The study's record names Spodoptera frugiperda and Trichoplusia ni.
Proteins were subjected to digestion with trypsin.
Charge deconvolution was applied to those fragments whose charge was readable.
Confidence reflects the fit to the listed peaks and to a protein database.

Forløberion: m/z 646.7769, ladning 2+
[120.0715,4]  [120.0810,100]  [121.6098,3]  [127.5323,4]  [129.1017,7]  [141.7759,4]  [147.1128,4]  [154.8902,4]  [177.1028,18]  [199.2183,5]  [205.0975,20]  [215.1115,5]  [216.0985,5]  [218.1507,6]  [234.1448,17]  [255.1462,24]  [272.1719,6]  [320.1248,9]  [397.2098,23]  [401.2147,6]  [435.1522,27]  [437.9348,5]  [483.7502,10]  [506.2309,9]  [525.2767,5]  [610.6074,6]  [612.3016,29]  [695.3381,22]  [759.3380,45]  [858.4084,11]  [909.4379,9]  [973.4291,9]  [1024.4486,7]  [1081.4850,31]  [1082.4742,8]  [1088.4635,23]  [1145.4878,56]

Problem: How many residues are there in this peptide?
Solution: It has 11 residues.

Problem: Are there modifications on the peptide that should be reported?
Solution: Yes, it bears oxidation on M6.

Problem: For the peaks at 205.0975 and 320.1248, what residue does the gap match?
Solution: They sit 115.0273 apart, and that matches aspartate (D) (residue mass 115.0269).

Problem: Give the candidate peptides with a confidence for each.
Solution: FGDDVM[+15.9949]SQYSK, probability 0.99

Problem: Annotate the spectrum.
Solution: imm(F) 120.0810; y1-H2O 129.1017; y1 147.1128; a2 177.1028; b2 205.0975; int. SQ 216.0985; y2 234.1448; b3 320.1248; y3 397.2098; b4 435.1522; y4 525.2767; y5 612.3016; y6-CH4SO 695.3381; y6 759.3380; y7 858.4084; y8-CH4SO 909.4379; y8 973.4291; y10-CH4SO 1081.4850; y9 1088.4635; y10 1145.4878

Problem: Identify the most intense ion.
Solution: The peak at m/z 120.0810 belongs to imm(F), i.e. the immonium ion of phenylalanine.

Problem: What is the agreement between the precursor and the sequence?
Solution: With a calculated m/z of 646.7768, the error comes to +0.1 ppm.

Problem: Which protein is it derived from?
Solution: Exportin-2 (LOC113494292, A0A7E5VJ98, Trichoplusia ni), residues 759 to 769.